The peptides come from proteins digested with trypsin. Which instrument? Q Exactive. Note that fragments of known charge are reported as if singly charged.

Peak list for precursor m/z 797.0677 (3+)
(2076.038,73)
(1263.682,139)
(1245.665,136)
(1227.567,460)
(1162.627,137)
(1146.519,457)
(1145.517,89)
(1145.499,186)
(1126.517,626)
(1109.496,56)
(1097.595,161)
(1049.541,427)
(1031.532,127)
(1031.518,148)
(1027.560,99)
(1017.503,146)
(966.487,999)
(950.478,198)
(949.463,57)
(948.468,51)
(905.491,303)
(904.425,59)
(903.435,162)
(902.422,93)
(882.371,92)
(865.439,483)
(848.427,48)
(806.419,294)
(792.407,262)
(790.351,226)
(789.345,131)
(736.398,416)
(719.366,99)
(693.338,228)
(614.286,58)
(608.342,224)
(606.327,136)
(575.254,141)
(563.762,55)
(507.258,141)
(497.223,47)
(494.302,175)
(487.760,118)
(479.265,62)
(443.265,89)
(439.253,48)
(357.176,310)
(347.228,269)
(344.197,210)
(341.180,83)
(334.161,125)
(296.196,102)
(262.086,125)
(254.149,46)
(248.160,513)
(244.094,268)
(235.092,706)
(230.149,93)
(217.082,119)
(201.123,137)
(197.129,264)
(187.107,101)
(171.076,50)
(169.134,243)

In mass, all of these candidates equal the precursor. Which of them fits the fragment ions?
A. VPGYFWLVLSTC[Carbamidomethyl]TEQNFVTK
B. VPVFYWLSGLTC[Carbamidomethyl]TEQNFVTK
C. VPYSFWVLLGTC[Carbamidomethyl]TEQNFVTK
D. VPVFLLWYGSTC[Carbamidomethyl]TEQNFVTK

Pick B, VPVFYWLSGLTC[Carbamidomethyl]TEQNFVTK. Matched b and y fragment ions: 15 for A, 19 for B, 14 for C and 16 for D.

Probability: 99%
Ions assigned: 248.16 [y2], 347.23 [y3], 608.34 [y5], 736.40 [y6], 865.44 [y7], 966.49 [y8], 1126.52 [y9], 563.76 [y9++], 1227.57 [y10], 614.29 [y10++], 197.13 [b2], 296.20 [b3], 443.27 [b4], 606.33 [b5], 792.41 [b6], 905.49 [b7], 1049.54 [b9], 1162.63 [b10], 1263.68 [b11], 230.15 [y2-H2O], 719.37 [y6-NH3], 948.47 [y8-H2O], 949.46 [y8-NH3], 1109.50 [y9-NH3], 1031.53 [b9-H2O], 1245.67 [b11-H2O], 169.13 [a2], 201.12 [LS internal], 262.09 [TC[Carbamidomethyl] internal], 344.20 [PVF internal], 507.26 [PVFY internal], 693.34 [PVFYW internal], 806.42 [PVFYWL internal]